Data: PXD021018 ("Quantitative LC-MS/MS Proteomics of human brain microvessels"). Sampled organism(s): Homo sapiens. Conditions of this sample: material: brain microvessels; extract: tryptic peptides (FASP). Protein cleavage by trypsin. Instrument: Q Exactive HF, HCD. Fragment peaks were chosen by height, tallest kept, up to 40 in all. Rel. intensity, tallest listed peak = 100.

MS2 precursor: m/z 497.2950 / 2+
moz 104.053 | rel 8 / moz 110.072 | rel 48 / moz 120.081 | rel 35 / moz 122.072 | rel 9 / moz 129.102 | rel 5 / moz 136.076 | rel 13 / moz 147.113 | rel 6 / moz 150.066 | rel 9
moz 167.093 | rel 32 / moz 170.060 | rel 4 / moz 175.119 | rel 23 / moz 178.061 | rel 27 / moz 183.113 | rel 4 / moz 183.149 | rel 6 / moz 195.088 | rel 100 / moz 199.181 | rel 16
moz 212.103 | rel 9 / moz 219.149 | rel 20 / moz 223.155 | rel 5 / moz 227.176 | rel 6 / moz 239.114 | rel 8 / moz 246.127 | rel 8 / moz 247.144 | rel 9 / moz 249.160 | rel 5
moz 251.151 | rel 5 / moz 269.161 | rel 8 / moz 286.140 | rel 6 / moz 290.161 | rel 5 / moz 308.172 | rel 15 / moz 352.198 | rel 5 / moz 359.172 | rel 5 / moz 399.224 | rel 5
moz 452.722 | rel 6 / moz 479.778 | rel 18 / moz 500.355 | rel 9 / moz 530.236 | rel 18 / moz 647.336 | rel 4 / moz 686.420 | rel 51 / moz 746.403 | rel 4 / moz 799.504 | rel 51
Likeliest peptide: GHLGEVLIR (near certain, 98%)
Modified residues: none
Theoretical neutral mass: 992.5767 Da
Mass error: -1.3 ppm
Matched intensity: 60%
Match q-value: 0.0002
Taxon: Homo sapiens
Peaks accounted for:
175.12	y1
500.36	y4
686.42	y6
799.50	y7
195.09	b2
308.17	b3
290.16	b3-H2O
167.09	a2
199.18	internal-LI-CO
223.16	internal-HL-CO
227.18	internal-LI
251.15	internal-HL
286.14	internal-GEV
399.22	internal-LGEV
110.07	immonium H